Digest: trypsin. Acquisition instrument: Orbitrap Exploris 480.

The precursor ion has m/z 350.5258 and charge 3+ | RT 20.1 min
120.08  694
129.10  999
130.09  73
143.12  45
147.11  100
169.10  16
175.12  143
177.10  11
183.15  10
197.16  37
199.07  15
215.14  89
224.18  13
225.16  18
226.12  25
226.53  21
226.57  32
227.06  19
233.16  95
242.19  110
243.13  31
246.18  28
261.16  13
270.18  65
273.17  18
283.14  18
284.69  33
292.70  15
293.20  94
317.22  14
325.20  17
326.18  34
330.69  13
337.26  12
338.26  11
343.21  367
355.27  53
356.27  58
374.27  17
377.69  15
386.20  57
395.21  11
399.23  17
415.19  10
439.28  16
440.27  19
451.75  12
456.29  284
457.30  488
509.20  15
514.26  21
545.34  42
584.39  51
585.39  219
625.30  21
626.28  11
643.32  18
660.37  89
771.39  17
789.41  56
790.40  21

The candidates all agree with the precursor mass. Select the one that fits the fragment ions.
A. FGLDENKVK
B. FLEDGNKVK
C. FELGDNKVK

Best fit: B
Count the b and y ions that match: 4 for A, 11 for B and 6 for C.

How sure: very strong, 99%
Ion assignments: y1-H2O (129.10) | imm(F) (120.08) | y1 (147.11) | a2 (233.16) | y6 (660.37) | y1-NH3 (130.09) | y7-H2O++ (386.20) | y7 (789.41) | y5 (545.34) | y2 (246.18) | y5++ (273.17) | y3 (374.27) | int(GNKV) (399.23) | y7-H2O (771.39) | b2 (261.16) | y6++ (330.69) | y8++ (451.75) | y7++ (395.21) | int(DGNK) (415.19)